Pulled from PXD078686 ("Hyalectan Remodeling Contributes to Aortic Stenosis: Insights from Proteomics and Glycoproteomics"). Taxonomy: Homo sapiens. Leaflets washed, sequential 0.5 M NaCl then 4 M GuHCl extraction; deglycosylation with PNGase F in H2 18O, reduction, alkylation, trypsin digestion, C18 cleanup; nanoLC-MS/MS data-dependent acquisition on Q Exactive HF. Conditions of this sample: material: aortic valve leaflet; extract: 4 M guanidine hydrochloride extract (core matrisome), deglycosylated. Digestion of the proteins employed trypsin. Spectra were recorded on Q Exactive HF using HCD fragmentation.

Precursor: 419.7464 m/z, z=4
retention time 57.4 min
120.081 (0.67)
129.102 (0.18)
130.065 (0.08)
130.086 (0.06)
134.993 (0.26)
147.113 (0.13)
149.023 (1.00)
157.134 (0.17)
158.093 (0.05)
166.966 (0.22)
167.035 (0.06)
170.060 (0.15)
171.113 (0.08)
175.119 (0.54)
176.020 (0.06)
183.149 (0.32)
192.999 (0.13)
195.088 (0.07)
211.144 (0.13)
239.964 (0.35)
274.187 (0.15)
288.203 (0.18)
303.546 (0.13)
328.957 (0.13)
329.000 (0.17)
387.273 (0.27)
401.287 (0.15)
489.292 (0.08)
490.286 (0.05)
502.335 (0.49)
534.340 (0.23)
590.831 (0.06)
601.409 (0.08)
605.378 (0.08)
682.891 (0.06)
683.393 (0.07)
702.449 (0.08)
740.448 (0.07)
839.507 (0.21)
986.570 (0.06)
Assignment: TPLALGHFHTVTLLR
Chance of being right: 99%
Other possibilities: none found
Modified residues: none
Elemental formula: C78H126N22O19
Error: -0.3 ppm
Backbone bonds with an ion: 10 of 14
Species: Homo sapiens
Neutral mass: 1674.956 Da
Cleavage: one end was not made by the enzyme
What each peak is:
- 175.119: y1
- 288.203: y2
- 401.287: y3
- 502.335: y4
- 601.409: y5
- 702.449: y6
- 839.507: y7
- 986.570: y8
- 590.831: y10 2+
- 682.891: y12 2+
- 158.093: y1-NH3
- 171.113: a2
- 120.081: imm. F
- 683.393: y12 2+ isotope